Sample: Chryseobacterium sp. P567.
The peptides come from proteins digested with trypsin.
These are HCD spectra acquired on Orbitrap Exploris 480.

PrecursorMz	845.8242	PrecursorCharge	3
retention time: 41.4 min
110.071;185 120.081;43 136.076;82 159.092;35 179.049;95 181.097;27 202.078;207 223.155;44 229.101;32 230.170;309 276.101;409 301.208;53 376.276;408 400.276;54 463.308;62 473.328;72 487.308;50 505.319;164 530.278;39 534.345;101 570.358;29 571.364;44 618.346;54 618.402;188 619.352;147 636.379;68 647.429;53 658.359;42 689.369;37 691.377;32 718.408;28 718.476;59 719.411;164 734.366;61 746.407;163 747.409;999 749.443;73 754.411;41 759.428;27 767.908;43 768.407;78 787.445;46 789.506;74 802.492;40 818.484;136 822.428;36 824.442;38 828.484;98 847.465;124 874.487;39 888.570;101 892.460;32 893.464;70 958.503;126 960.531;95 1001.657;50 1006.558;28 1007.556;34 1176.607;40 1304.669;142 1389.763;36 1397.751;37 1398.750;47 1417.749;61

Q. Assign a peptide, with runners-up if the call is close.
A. [TMT6plex]-DLLTN[Deamidated]GNPTQLHIVAAIASK[TMT6plex]
Reliability: probable, 95%

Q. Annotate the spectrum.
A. 376.276 is y1, 230.170 is whole tag, 110.071 is immonium H, 958.503 is b7, 888.570 is y7, 534.345 is y3, 768.407 is b12^2+i, 789.506 is y6, 463.308 is y2, 718.476 is y5, 647.429 is y4, 1001.657 is y8, 1398.750 is b11+i, 787.445 is b5, 571.364 is b3, 223.155 is y2-H2O^2, 767.908 is b12^2, 824.442 is b13^2, 1397.751 is b11

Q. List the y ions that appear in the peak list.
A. y1, y2, y3, y4, y5, y6, y7 and y8.

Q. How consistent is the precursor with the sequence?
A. The theoretical m/z is 845.8231, which gives an error of +1.3 ppm.

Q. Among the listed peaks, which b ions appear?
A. b3, b5, b7, b11, b12 and b13.